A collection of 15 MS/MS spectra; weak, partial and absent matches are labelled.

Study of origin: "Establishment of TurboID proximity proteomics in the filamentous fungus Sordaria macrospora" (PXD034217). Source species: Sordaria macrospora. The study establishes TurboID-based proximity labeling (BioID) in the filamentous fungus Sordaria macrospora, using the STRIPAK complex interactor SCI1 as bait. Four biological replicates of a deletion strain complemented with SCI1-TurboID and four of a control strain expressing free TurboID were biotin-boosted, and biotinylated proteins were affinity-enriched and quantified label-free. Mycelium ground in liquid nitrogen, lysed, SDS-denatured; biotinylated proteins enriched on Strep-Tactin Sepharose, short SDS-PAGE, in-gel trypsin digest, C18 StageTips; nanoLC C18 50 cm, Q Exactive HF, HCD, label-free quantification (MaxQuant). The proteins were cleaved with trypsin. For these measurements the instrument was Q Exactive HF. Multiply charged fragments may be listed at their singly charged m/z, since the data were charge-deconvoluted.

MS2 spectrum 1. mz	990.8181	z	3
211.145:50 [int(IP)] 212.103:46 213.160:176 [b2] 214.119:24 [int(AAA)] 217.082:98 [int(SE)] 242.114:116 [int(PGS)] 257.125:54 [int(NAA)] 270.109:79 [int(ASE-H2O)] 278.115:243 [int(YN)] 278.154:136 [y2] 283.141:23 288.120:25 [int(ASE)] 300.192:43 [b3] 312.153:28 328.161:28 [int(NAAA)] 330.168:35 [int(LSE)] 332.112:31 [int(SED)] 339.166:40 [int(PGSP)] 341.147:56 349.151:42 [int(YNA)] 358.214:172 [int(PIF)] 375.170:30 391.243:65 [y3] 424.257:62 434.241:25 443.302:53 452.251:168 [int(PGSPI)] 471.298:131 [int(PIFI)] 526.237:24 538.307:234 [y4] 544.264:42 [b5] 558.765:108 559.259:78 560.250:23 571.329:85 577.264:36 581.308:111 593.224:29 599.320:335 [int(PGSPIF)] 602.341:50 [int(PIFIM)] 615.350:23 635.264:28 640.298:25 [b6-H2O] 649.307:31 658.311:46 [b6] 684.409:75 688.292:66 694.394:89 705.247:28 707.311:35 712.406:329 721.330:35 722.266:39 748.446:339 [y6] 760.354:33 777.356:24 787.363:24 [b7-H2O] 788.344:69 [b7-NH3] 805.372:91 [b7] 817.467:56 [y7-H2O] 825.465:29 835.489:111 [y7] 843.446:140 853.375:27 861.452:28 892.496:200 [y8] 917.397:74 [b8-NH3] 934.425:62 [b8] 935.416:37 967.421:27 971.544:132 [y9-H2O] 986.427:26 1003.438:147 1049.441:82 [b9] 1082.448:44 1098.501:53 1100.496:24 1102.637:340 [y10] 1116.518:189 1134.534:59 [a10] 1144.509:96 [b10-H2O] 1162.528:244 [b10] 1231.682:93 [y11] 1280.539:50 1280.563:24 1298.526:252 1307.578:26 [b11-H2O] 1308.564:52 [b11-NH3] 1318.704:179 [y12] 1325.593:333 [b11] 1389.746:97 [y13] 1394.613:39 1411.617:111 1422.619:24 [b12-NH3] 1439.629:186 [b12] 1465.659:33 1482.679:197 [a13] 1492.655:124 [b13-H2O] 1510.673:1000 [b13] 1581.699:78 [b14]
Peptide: VLSEDNFES[+27.9949]LYNAAASEIPGSPIFIMK
Confidence: 0.85
Also possible: something unlisted (0.15)

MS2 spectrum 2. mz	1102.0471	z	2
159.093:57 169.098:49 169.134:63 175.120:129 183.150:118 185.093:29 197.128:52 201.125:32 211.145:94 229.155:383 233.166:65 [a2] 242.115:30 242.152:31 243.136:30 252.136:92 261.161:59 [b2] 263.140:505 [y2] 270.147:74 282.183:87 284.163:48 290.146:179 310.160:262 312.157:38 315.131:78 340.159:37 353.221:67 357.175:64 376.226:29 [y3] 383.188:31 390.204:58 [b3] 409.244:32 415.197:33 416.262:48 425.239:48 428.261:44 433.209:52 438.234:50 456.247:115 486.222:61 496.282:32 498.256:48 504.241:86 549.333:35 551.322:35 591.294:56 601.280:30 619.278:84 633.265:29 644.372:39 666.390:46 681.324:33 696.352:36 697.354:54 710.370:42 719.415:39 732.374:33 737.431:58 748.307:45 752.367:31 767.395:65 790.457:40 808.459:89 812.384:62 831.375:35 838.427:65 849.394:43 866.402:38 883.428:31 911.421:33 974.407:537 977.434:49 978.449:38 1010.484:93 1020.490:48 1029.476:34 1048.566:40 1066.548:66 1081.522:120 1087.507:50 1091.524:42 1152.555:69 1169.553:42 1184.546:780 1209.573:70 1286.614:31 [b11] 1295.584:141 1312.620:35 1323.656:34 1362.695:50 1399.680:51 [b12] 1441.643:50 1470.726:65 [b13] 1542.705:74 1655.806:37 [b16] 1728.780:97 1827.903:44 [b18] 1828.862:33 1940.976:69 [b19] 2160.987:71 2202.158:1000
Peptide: FIEVETPMMHAIAGGATALPF
Confidence: 0.50
Also possible: something unlisted (0.50)

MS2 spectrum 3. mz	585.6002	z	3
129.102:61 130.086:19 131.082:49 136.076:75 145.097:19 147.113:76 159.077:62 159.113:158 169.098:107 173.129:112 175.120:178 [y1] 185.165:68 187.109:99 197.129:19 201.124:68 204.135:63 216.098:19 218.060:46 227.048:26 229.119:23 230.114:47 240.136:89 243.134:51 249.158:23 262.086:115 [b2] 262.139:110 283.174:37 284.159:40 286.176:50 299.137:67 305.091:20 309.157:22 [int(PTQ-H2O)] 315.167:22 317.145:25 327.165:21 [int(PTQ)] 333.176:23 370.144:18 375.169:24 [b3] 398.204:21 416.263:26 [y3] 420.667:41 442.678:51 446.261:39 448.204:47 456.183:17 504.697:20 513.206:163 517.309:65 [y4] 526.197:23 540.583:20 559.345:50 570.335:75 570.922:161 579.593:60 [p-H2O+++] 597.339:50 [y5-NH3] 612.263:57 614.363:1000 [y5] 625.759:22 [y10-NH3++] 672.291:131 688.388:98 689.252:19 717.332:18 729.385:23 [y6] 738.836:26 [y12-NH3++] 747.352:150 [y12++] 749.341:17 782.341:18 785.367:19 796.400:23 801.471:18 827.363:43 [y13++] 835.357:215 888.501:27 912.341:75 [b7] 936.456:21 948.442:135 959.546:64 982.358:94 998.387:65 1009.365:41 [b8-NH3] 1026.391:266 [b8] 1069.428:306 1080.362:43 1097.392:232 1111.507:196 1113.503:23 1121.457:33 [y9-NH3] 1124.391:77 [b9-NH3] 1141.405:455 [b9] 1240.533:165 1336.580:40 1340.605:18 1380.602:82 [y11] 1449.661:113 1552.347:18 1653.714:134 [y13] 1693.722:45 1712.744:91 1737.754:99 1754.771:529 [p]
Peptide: TC[+57.0215]LLEQENDPTQLR + a potassium ion in place of a proton (+37.956 Da) (site open)
Confidence: 0.90

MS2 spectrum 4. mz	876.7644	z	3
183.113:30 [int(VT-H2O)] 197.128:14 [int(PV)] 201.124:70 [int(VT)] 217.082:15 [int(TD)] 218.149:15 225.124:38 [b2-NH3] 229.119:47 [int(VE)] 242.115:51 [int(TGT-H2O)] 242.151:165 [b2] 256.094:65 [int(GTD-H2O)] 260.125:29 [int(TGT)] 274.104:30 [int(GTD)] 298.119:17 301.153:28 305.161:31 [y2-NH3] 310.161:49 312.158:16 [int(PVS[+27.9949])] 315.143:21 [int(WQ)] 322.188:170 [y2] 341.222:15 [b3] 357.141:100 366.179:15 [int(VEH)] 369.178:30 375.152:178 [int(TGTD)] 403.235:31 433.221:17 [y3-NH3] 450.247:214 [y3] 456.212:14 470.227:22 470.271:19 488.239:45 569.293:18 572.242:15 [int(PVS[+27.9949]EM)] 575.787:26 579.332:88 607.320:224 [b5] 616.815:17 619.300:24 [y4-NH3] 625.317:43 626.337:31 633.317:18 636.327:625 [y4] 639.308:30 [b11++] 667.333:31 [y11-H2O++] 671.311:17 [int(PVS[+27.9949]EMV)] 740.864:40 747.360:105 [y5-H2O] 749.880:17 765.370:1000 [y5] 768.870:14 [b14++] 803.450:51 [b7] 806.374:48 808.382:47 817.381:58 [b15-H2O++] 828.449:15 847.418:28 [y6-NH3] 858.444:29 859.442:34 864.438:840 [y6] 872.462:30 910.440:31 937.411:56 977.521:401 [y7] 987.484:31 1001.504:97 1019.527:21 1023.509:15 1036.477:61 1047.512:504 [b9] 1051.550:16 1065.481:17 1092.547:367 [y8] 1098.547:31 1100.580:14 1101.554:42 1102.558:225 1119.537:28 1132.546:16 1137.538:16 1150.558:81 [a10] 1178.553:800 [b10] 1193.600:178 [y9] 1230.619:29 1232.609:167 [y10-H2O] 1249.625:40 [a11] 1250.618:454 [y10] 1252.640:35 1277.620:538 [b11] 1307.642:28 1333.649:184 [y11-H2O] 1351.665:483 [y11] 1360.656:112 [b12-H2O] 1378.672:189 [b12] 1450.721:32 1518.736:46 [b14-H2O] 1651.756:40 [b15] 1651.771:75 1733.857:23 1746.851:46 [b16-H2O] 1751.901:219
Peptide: LQVEHPVS[+27.9949]EMVTGTDLVEWQFR
Confidence: 0.60
Also possible: something unlisted (0.40)

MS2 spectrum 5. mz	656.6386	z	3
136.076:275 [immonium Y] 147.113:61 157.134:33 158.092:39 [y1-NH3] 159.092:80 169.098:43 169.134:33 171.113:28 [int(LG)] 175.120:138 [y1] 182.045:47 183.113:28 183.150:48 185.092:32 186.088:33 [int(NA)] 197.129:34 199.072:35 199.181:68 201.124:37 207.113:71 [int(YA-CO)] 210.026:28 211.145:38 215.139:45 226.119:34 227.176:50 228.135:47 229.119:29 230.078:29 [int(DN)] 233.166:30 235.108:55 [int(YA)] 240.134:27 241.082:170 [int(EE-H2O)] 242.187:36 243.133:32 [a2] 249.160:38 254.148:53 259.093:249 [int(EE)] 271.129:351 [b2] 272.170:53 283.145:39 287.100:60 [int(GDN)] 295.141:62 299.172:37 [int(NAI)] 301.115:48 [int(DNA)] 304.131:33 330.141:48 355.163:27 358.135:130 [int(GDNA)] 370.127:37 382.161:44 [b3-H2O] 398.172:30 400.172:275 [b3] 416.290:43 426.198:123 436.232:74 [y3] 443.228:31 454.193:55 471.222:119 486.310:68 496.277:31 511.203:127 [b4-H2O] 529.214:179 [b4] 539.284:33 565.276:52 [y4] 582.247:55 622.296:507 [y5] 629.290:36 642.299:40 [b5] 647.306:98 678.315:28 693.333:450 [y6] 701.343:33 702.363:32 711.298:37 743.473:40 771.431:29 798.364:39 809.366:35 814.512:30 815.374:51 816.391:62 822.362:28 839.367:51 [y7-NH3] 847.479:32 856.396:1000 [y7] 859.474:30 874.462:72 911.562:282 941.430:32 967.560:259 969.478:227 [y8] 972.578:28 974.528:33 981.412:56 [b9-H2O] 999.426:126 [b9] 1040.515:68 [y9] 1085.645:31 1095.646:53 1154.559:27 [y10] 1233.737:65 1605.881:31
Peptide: [+27.9949]-IEEELGDNAIYAGENFR
Confidence: 0.75
Also possible: something unlisted (0.25)

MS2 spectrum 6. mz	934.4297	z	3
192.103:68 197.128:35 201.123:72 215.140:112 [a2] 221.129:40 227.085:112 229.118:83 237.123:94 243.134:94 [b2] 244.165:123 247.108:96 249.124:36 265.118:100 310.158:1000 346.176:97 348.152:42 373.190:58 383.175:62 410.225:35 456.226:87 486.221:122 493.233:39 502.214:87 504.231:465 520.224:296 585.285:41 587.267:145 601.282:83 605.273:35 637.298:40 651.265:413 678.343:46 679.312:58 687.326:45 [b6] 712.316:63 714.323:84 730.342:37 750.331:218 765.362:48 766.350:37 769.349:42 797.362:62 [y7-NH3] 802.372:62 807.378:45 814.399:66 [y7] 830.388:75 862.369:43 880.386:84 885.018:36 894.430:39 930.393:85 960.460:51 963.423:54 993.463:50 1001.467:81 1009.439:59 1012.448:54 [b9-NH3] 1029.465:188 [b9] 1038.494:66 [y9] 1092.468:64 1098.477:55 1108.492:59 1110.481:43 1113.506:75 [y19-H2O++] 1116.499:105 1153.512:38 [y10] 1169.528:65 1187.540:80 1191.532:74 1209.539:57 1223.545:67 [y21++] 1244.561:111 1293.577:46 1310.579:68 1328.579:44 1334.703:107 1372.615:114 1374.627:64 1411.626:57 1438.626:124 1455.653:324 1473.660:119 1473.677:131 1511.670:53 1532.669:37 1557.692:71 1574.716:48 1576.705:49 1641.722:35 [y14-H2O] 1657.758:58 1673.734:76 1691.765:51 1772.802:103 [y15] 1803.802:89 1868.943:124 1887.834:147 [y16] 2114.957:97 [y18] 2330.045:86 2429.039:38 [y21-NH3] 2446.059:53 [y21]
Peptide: ELIDSQ[+0.9840]NLDLEETFDSHC[+57.0215]GIAHTR
Confidence: 0.45
Also possible: ELIDSQN[+0.9840]LDLEETFDSHC[+57.0215]GIAHTR (0.15); something unlisted (0.40)
The fragments leave the site open.

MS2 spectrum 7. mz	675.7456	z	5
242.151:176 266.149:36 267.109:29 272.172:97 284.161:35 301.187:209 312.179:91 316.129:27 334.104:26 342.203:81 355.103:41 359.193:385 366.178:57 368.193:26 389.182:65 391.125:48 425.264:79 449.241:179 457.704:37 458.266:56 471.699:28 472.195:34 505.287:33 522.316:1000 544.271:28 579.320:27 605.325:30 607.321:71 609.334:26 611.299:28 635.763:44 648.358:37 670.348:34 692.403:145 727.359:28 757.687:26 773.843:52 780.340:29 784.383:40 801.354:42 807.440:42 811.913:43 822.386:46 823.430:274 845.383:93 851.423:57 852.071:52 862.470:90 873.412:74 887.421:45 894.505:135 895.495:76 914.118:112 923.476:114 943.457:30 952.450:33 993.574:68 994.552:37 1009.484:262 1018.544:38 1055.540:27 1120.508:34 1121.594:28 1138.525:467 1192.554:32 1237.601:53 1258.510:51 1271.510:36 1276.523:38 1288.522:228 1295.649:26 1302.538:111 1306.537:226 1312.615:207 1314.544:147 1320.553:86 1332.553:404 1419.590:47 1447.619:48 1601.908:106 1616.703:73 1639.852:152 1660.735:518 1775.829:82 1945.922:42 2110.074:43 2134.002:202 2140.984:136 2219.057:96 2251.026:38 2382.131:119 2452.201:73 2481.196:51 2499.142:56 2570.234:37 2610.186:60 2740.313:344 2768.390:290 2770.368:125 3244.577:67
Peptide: no confident match

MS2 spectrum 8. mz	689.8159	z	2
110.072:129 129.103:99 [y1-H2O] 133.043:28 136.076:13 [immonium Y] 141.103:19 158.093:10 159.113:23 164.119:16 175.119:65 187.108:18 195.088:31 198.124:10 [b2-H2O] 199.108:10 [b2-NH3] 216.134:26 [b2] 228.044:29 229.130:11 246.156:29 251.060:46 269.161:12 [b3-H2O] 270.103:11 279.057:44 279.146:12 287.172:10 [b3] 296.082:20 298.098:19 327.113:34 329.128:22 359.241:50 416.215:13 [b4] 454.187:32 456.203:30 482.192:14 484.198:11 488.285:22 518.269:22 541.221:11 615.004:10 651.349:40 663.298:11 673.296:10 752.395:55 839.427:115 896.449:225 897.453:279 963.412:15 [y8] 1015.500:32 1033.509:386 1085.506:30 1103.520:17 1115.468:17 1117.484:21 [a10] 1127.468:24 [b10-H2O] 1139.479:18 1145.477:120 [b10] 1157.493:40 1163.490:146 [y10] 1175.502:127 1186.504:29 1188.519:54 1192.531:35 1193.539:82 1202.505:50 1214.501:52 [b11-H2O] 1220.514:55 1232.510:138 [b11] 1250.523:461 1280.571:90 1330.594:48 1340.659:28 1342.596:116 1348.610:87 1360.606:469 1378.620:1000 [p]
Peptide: SKAEAESLYQSK, carrying a potassium ion in place of a proton (+37.956 Da) at an undetermined site
Confidence: 0.35
Also possible: something unlisted (0.65)

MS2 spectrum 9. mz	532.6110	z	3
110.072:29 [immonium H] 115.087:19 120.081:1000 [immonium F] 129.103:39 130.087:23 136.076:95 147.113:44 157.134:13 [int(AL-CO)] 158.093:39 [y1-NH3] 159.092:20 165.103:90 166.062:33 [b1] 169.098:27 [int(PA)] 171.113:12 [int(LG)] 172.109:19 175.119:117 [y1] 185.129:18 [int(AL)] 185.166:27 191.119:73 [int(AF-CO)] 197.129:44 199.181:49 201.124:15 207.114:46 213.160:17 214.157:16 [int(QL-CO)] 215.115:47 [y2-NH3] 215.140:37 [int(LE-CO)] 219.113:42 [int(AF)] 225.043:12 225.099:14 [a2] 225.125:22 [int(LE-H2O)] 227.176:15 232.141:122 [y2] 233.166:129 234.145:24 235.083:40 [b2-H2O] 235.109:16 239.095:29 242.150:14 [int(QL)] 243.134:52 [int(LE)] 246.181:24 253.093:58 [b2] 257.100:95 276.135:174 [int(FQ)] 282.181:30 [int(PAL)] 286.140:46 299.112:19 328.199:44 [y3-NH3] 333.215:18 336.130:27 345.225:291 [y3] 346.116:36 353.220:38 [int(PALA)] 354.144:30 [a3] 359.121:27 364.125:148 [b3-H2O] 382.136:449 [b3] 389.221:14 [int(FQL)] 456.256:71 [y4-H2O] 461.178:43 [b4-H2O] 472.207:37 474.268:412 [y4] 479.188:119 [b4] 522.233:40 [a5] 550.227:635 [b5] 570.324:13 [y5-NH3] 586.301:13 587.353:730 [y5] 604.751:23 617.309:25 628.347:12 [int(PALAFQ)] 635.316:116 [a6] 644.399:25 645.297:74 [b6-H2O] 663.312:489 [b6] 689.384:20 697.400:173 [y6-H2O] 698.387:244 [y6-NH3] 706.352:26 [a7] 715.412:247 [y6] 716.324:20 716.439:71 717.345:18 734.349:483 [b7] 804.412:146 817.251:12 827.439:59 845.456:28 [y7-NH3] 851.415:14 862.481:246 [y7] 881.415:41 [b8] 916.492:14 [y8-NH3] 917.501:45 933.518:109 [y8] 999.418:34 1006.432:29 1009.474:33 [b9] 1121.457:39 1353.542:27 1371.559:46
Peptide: [+27.9949]-HSEPALAFQLELGR
Confidence: 0.85
Also possible: something unlisted (0.15)

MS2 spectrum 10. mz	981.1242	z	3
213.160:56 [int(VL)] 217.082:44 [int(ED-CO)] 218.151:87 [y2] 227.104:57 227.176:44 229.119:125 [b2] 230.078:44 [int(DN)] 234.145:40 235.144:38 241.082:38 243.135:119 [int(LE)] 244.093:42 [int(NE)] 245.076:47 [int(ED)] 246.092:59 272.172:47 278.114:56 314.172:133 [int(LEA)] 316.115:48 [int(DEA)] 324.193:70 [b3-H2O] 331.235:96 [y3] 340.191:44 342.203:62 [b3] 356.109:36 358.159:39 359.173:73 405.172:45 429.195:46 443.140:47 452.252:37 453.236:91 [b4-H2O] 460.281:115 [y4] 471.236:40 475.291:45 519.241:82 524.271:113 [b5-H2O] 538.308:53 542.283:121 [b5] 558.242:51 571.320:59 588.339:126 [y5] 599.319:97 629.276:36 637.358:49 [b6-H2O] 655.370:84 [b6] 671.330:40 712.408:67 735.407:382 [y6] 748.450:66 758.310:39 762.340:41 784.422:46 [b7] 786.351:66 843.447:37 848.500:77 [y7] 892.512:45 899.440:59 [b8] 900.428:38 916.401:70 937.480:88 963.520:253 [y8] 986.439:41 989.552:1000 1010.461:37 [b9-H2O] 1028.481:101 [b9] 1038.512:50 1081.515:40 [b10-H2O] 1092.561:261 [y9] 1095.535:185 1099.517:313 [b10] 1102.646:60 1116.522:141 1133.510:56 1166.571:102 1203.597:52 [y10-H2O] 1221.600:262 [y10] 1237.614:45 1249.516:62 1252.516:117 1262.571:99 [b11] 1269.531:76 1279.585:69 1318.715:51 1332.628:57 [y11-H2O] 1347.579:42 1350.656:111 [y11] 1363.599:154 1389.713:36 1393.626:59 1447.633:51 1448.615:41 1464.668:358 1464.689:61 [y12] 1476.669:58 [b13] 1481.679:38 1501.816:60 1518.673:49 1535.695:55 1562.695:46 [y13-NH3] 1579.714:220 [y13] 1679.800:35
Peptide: EVLEALEDEAYVDNEEEDIFQELAK picked at isotope +1
Confidence: 0.99

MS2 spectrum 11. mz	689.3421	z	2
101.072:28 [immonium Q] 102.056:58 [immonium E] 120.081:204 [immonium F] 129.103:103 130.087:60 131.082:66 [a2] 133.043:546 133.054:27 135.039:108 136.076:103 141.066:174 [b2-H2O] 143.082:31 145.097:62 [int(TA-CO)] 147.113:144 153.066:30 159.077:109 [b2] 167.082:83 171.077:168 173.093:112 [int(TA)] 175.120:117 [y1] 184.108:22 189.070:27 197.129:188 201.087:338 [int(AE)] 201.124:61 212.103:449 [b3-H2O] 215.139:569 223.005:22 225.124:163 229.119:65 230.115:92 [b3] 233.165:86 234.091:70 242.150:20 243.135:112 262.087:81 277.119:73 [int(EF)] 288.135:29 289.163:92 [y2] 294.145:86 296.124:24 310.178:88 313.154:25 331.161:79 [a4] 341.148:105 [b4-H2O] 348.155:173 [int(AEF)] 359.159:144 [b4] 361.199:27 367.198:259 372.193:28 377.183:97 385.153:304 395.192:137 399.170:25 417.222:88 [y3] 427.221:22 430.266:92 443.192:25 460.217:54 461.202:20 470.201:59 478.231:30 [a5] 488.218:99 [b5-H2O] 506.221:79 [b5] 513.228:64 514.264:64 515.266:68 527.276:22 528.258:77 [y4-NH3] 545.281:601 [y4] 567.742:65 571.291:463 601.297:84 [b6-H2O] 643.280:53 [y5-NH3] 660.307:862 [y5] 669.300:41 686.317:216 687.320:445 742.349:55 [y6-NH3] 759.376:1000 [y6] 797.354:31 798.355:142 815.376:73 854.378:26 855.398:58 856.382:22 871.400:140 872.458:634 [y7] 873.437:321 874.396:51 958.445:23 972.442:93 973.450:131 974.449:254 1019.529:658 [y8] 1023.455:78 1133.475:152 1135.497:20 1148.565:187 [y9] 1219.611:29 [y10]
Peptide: GTAEFLVDQQNR
Confidence: 0.99

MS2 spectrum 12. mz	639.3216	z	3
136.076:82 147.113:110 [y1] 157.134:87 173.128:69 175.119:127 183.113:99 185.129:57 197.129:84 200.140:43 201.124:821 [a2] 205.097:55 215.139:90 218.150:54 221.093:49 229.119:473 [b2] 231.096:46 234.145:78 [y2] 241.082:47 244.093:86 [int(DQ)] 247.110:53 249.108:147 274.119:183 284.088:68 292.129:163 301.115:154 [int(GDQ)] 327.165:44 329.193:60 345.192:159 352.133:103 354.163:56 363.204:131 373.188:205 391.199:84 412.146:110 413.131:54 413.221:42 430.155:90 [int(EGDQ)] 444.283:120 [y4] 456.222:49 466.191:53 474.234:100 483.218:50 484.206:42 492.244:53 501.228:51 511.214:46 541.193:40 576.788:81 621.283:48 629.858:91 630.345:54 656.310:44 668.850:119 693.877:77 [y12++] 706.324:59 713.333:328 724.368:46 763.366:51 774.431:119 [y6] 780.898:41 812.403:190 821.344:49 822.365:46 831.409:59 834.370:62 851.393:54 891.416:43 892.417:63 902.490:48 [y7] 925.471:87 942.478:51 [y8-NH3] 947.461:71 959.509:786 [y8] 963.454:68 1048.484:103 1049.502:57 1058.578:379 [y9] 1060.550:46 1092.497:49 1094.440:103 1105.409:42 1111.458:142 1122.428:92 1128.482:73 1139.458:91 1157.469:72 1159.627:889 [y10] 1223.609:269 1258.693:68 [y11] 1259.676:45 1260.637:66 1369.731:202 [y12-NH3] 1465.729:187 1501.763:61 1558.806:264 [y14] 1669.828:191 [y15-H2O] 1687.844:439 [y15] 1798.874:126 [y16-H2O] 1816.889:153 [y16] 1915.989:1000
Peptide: VEEGDQVTVGQC[+71.0371]RPLSK
Confidence: 0.75
Also possible: something unlisted (0.25)

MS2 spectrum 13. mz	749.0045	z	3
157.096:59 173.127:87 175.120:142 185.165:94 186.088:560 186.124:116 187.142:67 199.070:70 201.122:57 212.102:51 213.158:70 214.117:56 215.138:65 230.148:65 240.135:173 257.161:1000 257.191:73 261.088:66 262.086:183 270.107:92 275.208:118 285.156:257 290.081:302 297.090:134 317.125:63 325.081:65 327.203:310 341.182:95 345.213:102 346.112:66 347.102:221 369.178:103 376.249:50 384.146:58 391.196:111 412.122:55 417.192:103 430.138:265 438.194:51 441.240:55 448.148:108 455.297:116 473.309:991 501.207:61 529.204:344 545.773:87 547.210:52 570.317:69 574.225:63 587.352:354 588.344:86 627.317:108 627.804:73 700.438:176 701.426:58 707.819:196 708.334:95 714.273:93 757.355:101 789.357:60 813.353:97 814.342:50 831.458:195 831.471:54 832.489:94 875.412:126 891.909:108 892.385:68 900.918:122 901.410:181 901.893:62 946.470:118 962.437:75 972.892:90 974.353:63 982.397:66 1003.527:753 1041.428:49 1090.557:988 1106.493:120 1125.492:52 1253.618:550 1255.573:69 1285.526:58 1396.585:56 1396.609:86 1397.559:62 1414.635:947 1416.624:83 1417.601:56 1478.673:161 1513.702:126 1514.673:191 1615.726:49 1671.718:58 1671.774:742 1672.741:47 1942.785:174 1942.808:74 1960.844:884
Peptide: unassigned

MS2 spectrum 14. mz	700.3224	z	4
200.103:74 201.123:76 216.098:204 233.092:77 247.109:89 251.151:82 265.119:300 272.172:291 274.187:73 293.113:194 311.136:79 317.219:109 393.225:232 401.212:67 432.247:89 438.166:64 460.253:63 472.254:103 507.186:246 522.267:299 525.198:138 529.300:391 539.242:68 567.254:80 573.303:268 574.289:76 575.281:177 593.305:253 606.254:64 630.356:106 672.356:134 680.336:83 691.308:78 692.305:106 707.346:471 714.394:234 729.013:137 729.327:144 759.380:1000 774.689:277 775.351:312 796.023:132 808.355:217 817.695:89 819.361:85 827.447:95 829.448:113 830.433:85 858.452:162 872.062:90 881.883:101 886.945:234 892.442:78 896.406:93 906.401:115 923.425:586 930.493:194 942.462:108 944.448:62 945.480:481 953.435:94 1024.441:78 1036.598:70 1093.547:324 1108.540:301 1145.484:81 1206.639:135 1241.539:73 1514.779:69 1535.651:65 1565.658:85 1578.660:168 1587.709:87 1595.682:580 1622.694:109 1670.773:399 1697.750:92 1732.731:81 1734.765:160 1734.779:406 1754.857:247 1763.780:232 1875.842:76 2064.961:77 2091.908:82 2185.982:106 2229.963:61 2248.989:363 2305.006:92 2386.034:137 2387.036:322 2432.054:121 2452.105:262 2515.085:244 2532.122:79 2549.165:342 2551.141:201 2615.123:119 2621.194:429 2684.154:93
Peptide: not identified

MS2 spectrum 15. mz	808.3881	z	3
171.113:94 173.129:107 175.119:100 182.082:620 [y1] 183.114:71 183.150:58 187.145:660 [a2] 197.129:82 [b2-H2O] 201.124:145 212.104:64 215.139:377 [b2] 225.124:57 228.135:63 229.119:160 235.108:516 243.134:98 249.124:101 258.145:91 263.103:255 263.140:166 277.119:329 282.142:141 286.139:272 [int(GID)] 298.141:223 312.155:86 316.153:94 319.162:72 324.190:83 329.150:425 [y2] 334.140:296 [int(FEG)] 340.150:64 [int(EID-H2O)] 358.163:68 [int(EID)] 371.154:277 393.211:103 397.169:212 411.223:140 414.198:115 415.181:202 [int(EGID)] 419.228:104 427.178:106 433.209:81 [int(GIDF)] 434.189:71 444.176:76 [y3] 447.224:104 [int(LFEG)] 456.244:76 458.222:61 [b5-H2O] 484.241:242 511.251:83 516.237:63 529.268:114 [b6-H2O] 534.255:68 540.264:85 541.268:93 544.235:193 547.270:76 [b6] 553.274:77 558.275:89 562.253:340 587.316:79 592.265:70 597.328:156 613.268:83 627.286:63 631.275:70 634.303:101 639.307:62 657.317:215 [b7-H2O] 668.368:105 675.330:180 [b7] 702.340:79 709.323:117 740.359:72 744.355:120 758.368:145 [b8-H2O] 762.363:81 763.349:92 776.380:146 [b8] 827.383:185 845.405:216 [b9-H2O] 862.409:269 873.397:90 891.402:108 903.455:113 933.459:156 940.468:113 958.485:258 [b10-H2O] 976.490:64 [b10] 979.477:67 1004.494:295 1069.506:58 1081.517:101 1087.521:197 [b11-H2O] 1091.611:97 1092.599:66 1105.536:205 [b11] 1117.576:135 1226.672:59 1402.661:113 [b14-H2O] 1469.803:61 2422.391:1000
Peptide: TLSSSAQTSIEIDSLFEGIDFY
Confidence: 0.90